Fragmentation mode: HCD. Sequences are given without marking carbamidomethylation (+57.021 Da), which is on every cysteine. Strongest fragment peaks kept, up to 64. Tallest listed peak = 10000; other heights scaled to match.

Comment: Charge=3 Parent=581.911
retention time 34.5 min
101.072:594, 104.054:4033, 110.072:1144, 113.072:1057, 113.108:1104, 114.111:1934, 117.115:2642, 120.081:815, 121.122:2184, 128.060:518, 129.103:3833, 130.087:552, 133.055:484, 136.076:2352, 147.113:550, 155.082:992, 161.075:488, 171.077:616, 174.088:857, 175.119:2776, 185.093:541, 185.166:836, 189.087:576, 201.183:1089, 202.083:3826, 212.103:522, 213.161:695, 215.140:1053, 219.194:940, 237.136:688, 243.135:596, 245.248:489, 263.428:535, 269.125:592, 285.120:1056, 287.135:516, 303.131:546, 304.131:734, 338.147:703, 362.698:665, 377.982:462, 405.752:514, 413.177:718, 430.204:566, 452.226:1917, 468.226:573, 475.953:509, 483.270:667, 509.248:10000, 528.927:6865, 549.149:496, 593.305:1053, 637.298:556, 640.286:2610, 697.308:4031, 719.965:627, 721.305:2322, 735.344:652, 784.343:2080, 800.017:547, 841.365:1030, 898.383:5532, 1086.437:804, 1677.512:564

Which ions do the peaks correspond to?
175.119 is y_1, 452.226 is y_4, 509.248 is y_5, 640.286 is y_6, 697.308 is y_7, 784.343 is y_8, 841.365 is y_9, 898.383 is y_10, 1086.437 is y_12, 721.305 is y_17^2, 202.083 is b_2, 303.131 is b_3, 285.120 is b_3-H2O, 174.088 is a_2, 155.082 is internal PG, 171.077 is internal ST-H2O, 189.087 is internal ST, 212.103 is internal PGG, 269.125 is internal PGGG, 413.177 is internal PGGGSG, 104.054 is immonium M, 136.076 is immonium Y

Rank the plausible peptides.
NSTPGGGSGMGGSGMGGYGR, probability 0.99

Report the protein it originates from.
Heterogeneous nuclear ribonucleoprotein H3 (HNRNPH3, P31942), residues 268 to 287.

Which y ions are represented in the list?
y1, y4, y5, y6, y7, y8, y9, y10, y12 and y17.

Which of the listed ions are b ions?
b2 and b3.